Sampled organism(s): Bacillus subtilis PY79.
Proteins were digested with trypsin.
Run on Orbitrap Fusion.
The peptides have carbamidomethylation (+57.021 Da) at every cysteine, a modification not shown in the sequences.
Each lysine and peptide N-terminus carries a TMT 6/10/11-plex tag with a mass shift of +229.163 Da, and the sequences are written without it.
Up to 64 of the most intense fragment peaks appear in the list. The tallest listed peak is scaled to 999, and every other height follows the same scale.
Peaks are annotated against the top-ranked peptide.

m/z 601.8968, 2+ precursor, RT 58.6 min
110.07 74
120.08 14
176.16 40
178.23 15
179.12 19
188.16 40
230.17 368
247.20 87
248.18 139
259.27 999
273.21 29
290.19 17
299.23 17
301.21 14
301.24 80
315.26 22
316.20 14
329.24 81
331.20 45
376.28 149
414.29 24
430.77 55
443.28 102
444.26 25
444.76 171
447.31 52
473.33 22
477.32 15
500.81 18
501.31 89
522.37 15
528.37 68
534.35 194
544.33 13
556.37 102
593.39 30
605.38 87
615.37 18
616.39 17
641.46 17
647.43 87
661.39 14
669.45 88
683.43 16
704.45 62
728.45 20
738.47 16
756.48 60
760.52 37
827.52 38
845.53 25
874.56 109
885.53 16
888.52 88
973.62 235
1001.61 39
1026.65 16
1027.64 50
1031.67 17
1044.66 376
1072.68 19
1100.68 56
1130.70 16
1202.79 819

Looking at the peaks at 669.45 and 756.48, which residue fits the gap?
The gap equals 87.03 and corresponds to serine (S), which has a residue mass of 87.03.

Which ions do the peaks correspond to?
376.28 -> y1+ +K, 447.31 -> y2+ +A, 534.35 -> y3+ +S, 647.43 -> y4+ +L, 760.52 -> y5+ +L, 874.56 -> y6+ +N, 329.24 -> b1+ +V, 443.28 -> b2+ +N, 556.37 -> b3+ +L, 669.45 -> b4+ +L, 756.48 -> b5+ +S, 827.52 -> b6+ +A, 738.47 -> b5-H2O+, 301.24 -> a1+, 528.37 -> a3+, 641.46 -> a4+, 593.39 -> prec-NH3++, 1202.79 -> prec+, 230.17 -> cleaved tag

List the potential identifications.
VNLLSAK (high)